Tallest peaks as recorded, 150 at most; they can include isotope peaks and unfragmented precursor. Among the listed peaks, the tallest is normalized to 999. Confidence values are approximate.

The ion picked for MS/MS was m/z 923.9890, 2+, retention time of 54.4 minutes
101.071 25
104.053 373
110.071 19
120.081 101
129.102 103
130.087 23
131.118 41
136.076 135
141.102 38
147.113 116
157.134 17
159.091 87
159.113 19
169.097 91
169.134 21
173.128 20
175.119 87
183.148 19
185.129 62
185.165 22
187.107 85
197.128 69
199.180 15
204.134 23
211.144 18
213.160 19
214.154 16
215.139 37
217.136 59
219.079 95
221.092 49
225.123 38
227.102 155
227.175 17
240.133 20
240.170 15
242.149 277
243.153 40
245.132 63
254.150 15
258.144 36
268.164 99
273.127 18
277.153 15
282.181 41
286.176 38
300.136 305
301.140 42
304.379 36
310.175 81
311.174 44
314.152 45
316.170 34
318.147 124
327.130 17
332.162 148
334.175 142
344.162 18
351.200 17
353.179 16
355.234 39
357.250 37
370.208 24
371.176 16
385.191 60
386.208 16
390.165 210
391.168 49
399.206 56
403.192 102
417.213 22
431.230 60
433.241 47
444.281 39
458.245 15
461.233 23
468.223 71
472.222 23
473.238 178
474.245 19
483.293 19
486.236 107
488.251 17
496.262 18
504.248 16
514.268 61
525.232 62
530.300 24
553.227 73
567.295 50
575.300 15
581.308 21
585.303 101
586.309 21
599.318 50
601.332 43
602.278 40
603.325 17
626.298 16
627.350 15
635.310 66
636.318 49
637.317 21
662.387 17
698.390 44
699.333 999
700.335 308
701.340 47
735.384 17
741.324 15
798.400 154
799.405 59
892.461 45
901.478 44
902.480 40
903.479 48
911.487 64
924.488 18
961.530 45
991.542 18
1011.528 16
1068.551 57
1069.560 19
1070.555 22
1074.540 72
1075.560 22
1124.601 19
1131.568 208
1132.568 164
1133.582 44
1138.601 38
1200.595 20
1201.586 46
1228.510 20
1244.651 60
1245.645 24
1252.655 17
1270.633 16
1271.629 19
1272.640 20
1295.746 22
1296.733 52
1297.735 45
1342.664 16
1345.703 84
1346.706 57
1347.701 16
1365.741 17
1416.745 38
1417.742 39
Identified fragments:
147.11  y1 +K
310.18  y2 +Y
473.24  y3 +Y
602.28  y4 +E
699.33  y5 +P
798.40  y6 +V
911.49  y7 +I
1074.54  y8 +Y
1131.57  y9 +G
1244.65  y10 +I
1345.70  y11 +T
1416.75  y12 +A
187.11  b2 +VS
318.15  b3 +M
431.23  b4 +L
129.10  y1-H2O
130.09  y1-NH3
169.10  b2-H2O
300.14  b3-H2O
585.30  b6-H2O
698.39  b7-H2O
159.11  a2
157.13  int. LA-CO
169.13  int. VP-CO
185.13  int. LA
185.17  int. IV-CO
197.13  int. VP
213.16  int. IV
215.14  int. TI
217.14  int. ML-CO
219.08  int. SM
221.09  int. GY
227.10  int. PE
245.13  int. ML
268.16  int. LAT-H2O
277.15  int. YI
286.18  int. LAT
314.15  int. SML-H2O
316.17  int. MLA
327.13  int. YY
332.16  int. SML
334.18  int. IGY
390.17  int. PEY
417.21  int. MLAT
433.24  int. GYIV
553.23  int. PEYY
104.05  Imm-M
136.08  Imm-Y
301.14  b3-H2O+i
391.17  int. PEY+i
474.25  y3+i
586.31  b6-H2O+i
700.34  y5+i
701.34  y5+2i
799.41  y6+i
1132.57  y9+i
1245.65  y10+i
1346.71  y11+i
1347.70  y11+2i
1417.74  y12+i
Peptide: VSMLATIGYIVPEYYK (prob. 99%)
Modifications: none
Formula: C88H135N17O24S
Error: +2.6 ppm
Explained intensity: 65%
Cleavages seen: 14 of 15
From protein: Uncharacterized protein (PCOR1329_LOCUS7763, A0ABN9Q3V9)

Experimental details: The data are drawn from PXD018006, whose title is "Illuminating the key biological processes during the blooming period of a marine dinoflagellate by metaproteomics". Sample organism: Prorocentrum donghaiense. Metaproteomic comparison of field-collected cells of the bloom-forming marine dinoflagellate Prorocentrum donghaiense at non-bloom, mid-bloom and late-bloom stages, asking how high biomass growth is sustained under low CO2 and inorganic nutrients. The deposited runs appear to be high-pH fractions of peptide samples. Experimental condition: material: cells (field phytoplankton); setting: coastal sea, dinoflagellate bloom area; extract: tryptic peptides, high-pH reversed-phase fraction. The peptides come from proteins digested with trypsin. Tandem mass spectra were obtained on Q Exactive HF by means of HCD fragmentation.